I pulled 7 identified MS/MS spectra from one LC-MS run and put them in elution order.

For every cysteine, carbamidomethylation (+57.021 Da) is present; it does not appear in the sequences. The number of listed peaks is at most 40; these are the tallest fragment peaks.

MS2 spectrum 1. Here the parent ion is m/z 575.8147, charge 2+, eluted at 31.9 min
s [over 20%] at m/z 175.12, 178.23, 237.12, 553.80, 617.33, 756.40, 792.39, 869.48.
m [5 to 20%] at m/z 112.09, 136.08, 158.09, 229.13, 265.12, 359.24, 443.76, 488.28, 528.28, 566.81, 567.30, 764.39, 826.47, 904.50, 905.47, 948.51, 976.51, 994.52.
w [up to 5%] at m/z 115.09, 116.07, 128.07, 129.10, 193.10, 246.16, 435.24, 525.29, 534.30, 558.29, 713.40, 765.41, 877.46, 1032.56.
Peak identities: 175.12 is y1+ +R, 246.16 is y2+ +A, 359.24 is y3+ +L, 488.28 is y4+ +E, 617.33 is y5+ +E, 443.76 is y7++ +LR, 525.29 is y8++ +Y, 265.12 is b2+ +TY, 534.30 is b4+ +LR, 792.39 is b6+ +EE, 905.47 is b7+ +L, 976.51 is b8+ +A, 158.09 is y1-NH3+, 229.13 is y2-NH3+, 756.40 is y6-NH3+, 869.48 is y7-NH3+, 435.24 is y7-NH3++, 237.12 is a2+, 764.39 is a6+, 948.51 is a8+, 566.81 is prec-H2O++, 567.30 is prec-NH3++, 528.28 is internal LREE, 112.09 is Imm-R-NH3, 136.08 is Imm-Y
Best match: TYLREELAR
Confidence: 0.99
Order not fixed by the main ion series: L3-R4

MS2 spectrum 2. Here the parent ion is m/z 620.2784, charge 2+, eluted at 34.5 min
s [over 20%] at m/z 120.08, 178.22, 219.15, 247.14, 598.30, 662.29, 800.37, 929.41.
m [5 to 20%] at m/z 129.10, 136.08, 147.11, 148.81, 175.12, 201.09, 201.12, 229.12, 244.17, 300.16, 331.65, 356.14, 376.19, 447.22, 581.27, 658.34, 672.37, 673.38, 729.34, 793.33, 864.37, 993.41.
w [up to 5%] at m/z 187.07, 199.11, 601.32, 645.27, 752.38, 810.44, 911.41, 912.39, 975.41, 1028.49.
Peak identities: 175.12 is y1+ +R, 662.29 is y5+, 331.65 is y5++, 793.33 is y6+ +M, 864.37 is y7+ +A, 993.41 is y8+ +E, 247.14 is b2+ +FV, 376.19 is b3+ +E, 447.22 is b4+ +A, 598.30 is y5-CH4SO+, 645.27 is y5-NH3+, 729.34 is y6-CH4SO+, 800.37 is y7-CH4SO+, 929.41 is y8-CH4SO+, 975.41 is y8-H2O+, 219.15 is a2+, 300.16 is internal VEA, 120.08 is Imm-F
Best match: FVEAMPM(+15.99)NER
Confidence: 0.99
Order not fixed by the main ion series: F1-V2, P6-E9

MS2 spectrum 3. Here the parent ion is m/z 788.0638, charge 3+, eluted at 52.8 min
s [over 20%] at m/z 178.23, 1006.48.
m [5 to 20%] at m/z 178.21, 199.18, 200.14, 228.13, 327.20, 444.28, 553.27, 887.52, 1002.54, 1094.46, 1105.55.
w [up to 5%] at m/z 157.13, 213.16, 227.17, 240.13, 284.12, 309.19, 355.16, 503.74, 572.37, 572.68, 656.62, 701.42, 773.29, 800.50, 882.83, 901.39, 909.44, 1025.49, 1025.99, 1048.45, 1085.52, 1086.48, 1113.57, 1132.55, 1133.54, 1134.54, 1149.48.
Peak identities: 444.28 is y4+, 572.37 is y5+ +K, 701.42 is y6+ +E, 800.50 is y7+ +V, 887.52 is y8+ +S, 1002.54 is y9+ +D, 1025.49 is y19++, 1085.52 is b11+, 1113.57 is y10-NH3+, 157.13 is a2+, 1025.99 is y19++ isotope
Best match: AIKPEGATSDDFQDSVEKPSLK
Confidence: 0.90
Order not fixed by the main ion series: A1-K3, P4-D11, F12-Q13, P19-K22

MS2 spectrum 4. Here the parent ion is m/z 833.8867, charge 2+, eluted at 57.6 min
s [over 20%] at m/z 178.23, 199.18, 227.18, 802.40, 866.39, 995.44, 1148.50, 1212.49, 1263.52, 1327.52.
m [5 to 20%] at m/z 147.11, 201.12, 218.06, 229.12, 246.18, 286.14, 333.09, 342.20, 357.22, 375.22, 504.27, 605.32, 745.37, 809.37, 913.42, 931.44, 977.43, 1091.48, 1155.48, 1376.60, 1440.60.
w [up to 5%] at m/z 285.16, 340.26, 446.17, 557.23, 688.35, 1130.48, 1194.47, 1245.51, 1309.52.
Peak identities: 147.11 is y1+ +K, 246.18 is y2+ +V, 375.22 is y3+ +E, 504.27 is y4+ +E, 605.32 is y5+ +T, 809.37 is y7+ +GM(+15.99), 866.39 is y8+ +G, 995.44 is y9+ +E, 1212.49 is y11+ +GC, 1327.52 is y12+ +D, 1440.60 is y13+ +L, 227.18 is b2+ +LL, 340.26 is b3+ +L, 357.22 is y3-H2O+, 688.35 is y6-CH4SO+, 745.37 is y7-CH4SO+, 802.40 is y8-CH4SO+, 931.44 is y9-CH4SO+, 977.43 is y9-H2O+, 1091.48 is y10-CH4SO+, 1148.50 is y11-CH4SO+, 1194.47 is y11-H2O+, 1263.52 is y12-CH4SO+, 1309.52 is y12-H2O+, 1376.60 is y13-CH4SO+, 199.18 is a2+, 201.12 is internal LD-CO, 218.06 is internal GC, 229.12 is internal LD, 286.14 is internal LDG, 333.09 is internal DGC, 342.20 is internal LLD, 446.17 is internal LDGC
Best match: LLLDGCEGGM(+15.99)TEEVK
Confidence: 0.99
Order not fixed by the main ion series: G5-C6, G9-M10

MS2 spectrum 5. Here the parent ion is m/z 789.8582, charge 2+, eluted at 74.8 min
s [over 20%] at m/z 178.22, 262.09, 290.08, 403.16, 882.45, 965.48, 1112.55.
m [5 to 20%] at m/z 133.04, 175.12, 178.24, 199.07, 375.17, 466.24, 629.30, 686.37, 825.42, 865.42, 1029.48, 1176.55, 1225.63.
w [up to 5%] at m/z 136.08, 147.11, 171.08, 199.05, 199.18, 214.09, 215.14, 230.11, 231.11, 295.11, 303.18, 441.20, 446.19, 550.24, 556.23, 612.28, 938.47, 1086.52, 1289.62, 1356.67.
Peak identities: 175.12 is y1+ +R, 303.18 is y2+ +Q, 466.24 is y3+ +Y, 629.30 is y4+ +Y, 825.42 is y6+ +PV, 882.45 is y7+ +G, 1029.48 is y8+ +M(+15.99), 1176.55 is y9+ +F, 1289.62 is y10+ +I, 290.08 is b2+ +CE, 403.16 is b3+ +I, 612.28 is y4-NH3+, 865.42 is y7-NH3+, 965.48 is y8-CH4SO+, 1112.55 is y9-CH4SO+, 1225.63 is y10-CH4SO+, 133.04 is a1+, 262.09 is a2+, 375.17 is a3+, 295.11 is internal FM(+15.99), 136.08 is Imm-Y
Best match: CEIFM(+15.99)GPVYYQR
Confidence: 0.99
Order not fixed by the main ion series: C1-E2, P7-V8

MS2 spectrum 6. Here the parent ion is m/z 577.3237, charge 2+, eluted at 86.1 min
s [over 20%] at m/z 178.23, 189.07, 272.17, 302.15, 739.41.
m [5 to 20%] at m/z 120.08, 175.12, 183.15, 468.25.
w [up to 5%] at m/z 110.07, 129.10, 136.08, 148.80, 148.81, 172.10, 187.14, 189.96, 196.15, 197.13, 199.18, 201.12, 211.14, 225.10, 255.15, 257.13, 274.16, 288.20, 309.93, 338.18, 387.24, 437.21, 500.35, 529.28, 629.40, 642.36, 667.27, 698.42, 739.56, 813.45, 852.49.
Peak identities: 175.12 is y1+ +R, 272.17 is y2+ +P, 529.28 is y5+ +AAD, 642.36 is y6+ +I, 739.41 is y7+ +P, 852.49 is y8+ +I, 189.07 is b2+ +MG, 302.15 is b3+ +L, 255.15 is y2-NH3+, 274.16 is a3+, 183.15 is internal IP-CO, 211.14 is internal IP, 468.25 is internal PIAAD
Best match: MGLIPIAADPR
Confidence: 0.99
Order not fixed by the main ion series: M1-G2, A7-D9

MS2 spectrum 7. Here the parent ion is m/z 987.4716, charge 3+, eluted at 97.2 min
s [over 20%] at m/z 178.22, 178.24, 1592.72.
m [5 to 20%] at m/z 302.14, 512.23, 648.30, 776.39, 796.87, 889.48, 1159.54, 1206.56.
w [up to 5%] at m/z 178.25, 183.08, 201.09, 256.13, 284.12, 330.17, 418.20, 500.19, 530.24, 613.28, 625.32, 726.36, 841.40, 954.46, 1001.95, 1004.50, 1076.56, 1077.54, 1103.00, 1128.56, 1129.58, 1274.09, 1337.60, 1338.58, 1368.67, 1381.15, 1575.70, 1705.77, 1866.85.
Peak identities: 418.20 is y3+ +ERN, 648.30 is y5+ +TE, 776.39 is y6+ +K, 889.48 is y7+ +L, 1004.50 is y8+ +D, 1206.56 is y10+ +SD, 1337.60 is y11+ +M, 1592.72 is y14+ +PSA, 796.87 is y14++, 1001.95 is y17++ +HCI, 1103.00 is y19++ +TT, 1159.54 is y20++ +L, 201.09 is b2+ +EA, 302.14 is b3+ +T, 530.24 is b5+ +LD, 1368.67 is b12+, 1575.70 is y14-NH3+, 183.08 is b2-H2O+, 284.12 is b3-H2O+, 512.23 is b5-H2O+, 625.32 is b6-H2O+, 1077.54 is b10-H2O+, 256.13 is internal PSA, 330.17 is internal TLD, 500.19 is internal TTHC
Best match: EATLDILTTHCIPSAMSDDLKTEERN
Confidence: 0.99
Order not fixed by the main ion series: E1-A2, L4-D5, H10-I12, P13-A15, S17-D18, T22-E23, E24-N26

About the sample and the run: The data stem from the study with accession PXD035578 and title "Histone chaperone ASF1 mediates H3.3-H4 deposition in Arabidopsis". Species of origin: Arabidopsis thaliana. Co-immunoprecipitation of epitope-tagged ASF1 from young inflorescences; urea digestion with Lys-C and trypsin; C18 desalting; 140 min nano-LC gradient on an in-house ReproSil C18 column; Orbitrap Fusion/Lumos MS/MS. The sample: strain: Col-0; method: IP-MS, 140 min gradient, Orbitrap. The enzyme used for digestion was trypsin. Fragmentation mode: HCD.